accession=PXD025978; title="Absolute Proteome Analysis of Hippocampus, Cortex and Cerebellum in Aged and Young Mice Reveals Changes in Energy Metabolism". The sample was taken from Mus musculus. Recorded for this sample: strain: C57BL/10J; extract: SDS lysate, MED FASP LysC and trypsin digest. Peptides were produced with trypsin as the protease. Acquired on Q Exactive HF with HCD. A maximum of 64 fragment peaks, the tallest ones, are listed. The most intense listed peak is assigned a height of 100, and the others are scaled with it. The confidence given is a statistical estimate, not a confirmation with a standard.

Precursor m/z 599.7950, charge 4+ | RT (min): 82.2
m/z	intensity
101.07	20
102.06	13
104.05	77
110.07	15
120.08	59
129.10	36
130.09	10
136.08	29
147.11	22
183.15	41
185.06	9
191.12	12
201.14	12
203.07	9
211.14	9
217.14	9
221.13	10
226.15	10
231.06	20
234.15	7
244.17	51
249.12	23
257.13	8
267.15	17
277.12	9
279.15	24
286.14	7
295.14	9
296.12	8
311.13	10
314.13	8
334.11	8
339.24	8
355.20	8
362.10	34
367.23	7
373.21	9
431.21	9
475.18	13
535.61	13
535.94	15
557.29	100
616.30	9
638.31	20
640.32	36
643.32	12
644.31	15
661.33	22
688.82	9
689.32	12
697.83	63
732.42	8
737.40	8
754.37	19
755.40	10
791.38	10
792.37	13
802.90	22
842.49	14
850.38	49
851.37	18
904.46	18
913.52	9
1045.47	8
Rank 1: QAQYLGMPIN[+0.9840]GPFKPDHYRY
How sure: fairly high
Chemical formula: C111H158N28O30S
Theoretical neutral mass: 2395.1419 Da
Error: +3.7 ppm
Matched peaks: 638.31 = y4, 850.38 = y6, 640.32 = y10++, 697.83 = y11++, 754.37 = y12++, 802.90 = y13++, 535.61 = y13+++, 661.33 = b6, 792.37 = b7, 688.82 = y11-H2O++, 689.32 = y11-NH3++, 311.13 = b3-NH3, 643.32 = b6-H2O, 644.31 = b6-NH3, 101.07 = a1, 183.15 = int. PI-CO, 211.14 = int. PI, 226.15 = int. KP, 286.14 = int. IN[+0.9840]G, 104.05 = immonium M, 110.07 = immonium H, 120.08 = immonium F, 136.08 = immonium Y, 535.94 = y13+++ iso1